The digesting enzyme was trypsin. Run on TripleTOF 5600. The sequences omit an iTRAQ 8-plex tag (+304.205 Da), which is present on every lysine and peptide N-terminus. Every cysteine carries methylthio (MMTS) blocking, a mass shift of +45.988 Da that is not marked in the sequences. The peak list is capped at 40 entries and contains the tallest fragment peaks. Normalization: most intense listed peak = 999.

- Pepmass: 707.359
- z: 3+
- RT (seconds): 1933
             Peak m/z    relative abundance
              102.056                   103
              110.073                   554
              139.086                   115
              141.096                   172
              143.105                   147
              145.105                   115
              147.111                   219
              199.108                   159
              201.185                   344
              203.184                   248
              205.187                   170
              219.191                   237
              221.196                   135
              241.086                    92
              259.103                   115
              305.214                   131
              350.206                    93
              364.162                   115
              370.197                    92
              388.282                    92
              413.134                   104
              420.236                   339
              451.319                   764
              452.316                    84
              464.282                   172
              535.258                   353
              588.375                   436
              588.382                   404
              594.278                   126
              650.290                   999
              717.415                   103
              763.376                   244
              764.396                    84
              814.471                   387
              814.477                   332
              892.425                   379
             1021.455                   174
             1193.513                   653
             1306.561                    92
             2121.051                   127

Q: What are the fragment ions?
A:
y1+ +K: 451.319
y2+ +H: 588.375
y3+ +E: 717.415
y4+ +P: 814.471
y5++ +L: 464.282
b1+ +D: 420.236
b2+ +D: 535.258
b3+ +D: 650.290
b4+ +I: 763.376
b5+ +E: 892.425
b6+ +E: 1021.455
b8+ +GD: 1193.513
y3-H2O++: 350.206
internal PEH: 364.162
Imm-H: 110.073
whole tag: 305.214

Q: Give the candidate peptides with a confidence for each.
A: DDDIEEGDLPEHK
Confidence: 0.99